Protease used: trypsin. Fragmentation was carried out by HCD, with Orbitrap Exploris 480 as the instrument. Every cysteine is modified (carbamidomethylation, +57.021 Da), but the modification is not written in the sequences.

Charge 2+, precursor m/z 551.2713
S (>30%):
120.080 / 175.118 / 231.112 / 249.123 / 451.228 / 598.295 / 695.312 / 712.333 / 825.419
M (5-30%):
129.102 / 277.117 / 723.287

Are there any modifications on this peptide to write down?
No, none to report.

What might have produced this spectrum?
1) EFLNFFER (0.99)

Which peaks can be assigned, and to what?
120.080: F immonium
175.118: y1
249.123: a2
277.117: b2
451.228: y3
598.295: y4
695.312: y5-NH3
712.333: y5
825.419: y6